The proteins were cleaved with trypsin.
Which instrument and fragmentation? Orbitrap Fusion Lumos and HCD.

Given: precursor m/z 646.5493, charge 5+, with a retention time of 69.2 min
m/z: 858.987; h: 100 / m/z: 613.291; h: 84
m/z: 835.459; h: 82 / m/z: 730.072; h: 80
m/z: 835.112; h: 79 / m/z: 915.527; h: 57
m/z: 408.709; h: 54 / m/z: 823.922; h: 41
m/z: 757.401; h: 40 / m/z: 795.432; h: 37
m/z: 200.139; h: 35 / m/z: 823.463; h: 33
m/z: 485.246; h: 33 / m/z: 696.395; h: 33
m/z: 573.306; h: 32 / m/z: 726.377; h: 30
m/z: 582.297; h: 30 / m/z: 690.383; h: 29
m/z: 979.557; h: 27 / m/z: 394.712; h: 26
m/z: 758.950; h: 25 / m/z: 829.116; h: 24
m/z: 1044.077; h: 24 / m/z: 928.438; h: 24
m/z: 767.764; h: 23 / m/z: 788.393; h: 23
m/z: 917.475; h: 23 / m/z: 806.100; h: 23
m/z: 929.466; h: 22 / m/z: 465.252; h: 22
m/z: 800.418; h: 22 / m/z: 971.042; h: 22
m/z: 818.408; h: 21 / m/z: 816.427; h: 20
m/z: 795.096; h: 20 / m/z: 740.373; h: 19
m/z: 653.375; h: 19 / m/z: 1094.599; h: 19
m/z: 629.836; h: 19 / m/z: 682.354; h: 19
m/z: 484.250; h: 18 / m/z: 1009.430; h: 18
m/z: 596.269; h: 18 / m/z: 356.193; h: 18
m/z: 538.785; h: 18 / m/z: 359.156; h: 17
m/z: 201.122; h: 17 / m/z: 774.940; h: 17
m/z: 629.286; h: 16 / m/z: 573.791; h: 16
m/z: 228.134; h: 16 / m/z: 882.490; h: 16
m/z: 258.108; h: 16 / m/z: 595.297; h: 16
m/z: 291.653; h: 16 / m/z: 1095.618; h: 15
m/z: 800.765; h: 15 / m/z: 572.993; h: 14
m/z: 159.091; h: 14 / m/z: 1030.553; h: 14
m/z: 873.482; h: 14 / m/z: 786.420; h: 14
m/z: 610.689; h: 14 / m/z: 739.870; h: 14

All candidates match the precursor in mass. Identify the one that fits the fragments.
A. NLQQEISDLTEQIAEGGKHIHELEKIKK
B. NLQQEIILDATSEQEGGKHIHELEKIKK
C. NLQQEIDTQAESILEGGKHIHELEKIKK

Answer: A
b and y ions matched to peaks: 21 for A, 8 for B and 8 for C.

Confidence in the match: 0.99
Peak labels: 758.950 = y13 2+; 823.463 = y14 2+; 858.987 = y15 2+; 572.993 = y15 3+; 915.527 = y16 2+; 610.689 = y16 3+; 979.557 = y17 2+; 653.375 = y17 3+; 1044.077 = y18 2+; 696.395 = y18 3+; 1094.599 = y19 2+; 730.072 = y19 3+; 767.764 = y20 3+; 806.100 = y21 3+; 835.112 = y22 3+; 228.134 = b2; 356.193 = b3; 484.250 = b4; 613.291 = b5; 726.377 = b6; 928.438 = b8; 971.042 = y17-NH3 2+; 596.269 = b5-NH3; 200.139 = a2; 201.122 = int. IS; 258.108 = int. QE; 359.156 = int. TEQ